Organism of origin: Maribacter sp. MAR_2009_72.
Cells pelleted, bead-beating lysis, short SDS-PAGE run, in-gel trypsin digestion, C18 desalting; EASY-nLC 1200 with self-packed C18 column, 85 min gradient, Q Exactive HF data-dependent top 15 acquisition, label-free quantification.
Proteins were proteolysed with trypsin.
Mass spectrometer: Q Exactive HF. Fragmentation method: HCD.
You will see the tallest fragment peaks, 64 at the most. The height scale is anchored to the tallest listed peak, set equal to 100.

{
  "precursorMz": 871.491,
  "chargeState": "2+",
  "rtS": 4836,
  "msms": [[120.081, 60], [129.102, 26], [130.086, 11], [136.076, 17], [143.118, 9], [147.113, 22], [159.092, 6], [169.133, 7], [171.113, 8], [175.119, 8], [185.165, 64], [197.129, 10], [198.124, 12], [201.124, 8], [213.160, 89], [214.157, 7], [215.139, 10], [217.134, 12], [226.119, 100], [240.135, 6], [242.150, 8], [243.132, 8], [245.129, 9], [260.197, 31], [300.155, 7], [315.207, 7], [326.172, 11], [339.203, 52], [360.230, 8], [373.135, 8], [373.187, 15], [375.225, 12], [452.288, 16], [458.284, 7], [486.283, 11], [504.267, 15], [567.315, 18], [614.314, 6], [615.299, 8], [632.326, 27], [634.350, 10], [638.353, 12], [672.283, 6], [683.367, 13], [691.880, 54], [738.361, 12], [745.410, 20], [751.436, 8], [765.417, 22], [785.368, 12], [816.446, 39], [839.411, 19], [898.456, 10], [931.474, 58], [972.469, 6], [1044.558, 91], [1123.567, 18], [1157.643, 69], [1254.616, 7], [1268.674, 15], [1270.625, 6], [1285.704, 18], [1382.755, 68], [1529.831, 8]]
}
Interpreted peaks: 147.113 is y1 +K, 260.197 is y2 +I, 375.225 is y3 +D, 504.267 is y4 +E, 632.326 is y5 +Q, 745.410 is y6 +I, 816.446 is y7 +A, 931.474 is y8 +D, 1044.558 is y9 +L, 1157.643 is y10 +I, 1285.704 is y11 +Q, 1382.755 is y12 +P, 691.880 is y12 2+, 1529.831 is y13 +F, 765.417 is y13 2+, 213.160 is b2 +LV, 360.230 is b3 +F, 129.102 is y1-H2O, 130.086 is y1-NH3, 614.314 is y5-H2O, 615.299 is y5-NH3, 1268.674 is y11-NH3, 634.350 is y11-H2O 2+, 683.367 is y12-NH3 2+, 185.165 is a2, 198.124 is int(PQ-CO), 214.157 is int(QI-CO), 217.134 is int(FP-CO), 226.119 is int(PQ), 242.150 is int(QI), 245.129 is int(FP), 300.155 is int(LDA), 339.203 is int(PQI), 373.135 is int(QED), 373.187 is int(FPQ), 452.288 is int(PQIL), 567.315 is int(PQILD), 638.353 is int(PQILDA), 120.081 is imm(F)
Suggested sequence: LVFPQILDAIQEDIK
Conf.: confident, 99%
Modified residues: none | Elemental formula: C81H132N18O24 | Share of listed intensity explained: 83% | Bond coverage: 13 of 14 | Precursor neutral mass: 1740.967 Da | Residues whose order the peaks leave open: L1-V2